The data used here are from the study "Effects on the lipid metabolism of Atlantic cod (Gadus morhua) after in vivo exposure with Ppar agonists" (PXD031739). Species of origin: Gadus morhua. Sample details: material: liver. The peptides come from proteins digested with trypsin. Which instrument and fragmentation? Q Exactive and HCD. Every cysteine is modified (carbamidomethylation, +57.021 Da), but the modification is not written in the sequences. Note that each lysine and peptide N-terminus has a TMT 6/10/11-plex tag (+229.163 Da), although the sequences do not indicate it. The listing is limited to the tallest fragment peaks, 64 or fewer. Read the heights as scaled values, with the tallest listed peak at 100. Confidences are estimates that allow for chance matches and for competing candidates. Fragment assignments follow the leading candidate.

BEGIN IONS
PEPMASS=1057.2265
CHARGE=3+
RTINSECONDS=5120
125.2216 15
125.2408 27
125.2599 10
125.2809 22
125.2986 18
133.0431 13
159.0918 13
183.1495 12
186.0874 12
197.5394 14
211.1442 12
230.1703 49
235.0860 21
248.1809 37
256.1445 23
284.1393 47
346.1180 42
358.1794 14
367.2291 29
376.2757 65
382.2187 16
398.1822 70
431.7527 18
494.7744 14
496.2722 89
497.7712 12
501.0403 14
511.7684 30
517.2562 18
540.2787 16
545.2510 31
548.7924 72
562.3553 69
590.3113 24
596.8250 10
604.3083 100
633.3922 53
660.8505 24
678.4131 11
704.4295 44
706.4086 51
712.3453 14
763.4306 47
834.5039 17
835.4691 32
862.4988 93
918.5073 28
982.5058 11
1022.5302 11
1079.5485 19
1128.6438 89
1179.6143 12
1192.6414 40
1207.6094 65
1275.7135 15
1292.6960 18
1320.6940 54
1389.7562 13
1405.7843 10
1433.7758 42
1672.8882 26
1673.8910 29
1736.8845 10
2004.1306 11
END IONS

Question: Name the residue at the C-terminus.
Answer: K, that is, lysine.

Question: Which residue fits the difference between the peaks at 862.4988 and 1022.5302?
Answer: Difference 160.0314, in line with cysteine (C) with carbamidomethylation (residue mass 160.0306).

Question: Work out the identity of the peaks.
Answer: 376.28 is y1 +K, 562.36 is y2 +W, 633.39 is y3 +A, 704.43 is y4 +A, 835.47 is y5 +M, 982.51 is y6 +M[Oxidation], 1192.64 is y8 +PL, 596.83 is y8(2+), 1736.88 is y12, 367.23 is b1 +H, 496.27 is b2 +E, 706.41 is b4 +PI, 763.43 is b5 +G, 382.22 is b5(2+), 862.50 is b6 +V, 431.75 is b6(2+), 1022.53 is b7 +C, 511.77 is b7(2+), 1079.55 is b8 +G, 540.28 is b8(2+), 1207.61 is b9 +Q, 604.31 is b9(2+), 1320.69 is b10 +I, 660.85 is b10(2+), 1433.78 is b11 +I, 918.51 is y6-CH4SO, 1128.64 is y8-CH4SO, 1275.71 is y9-CH4SO, 1389.76 is y10-CH4SO, 1672.89 is y12-CH4SO, 678.41 is a4, 834.50 is a6, 1179.61 is a9, 1292.70 is a10, 1405.78 is a11, 183.15 is internal-PI-CO, 186.09 is internal-GQ, 211.14 is internal-PI, 256.14 is internal-PW-CO, 284.14 is internal-PW, 346.12 is internal-CGQ, 358.18 is internal-PLM[Oxidation], 398.18 is internal-PWN, 545.25 is internal-PWNF, 133.04 is immonium C(cam), 159.09 is immonium W, 230.17 is whole tag, 1673.89 is y12-CH4SO 13C

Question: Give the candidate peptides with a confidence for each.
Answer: HEPIGVCGQIIPWNFPLM[Oxidation]MAAWK - 95%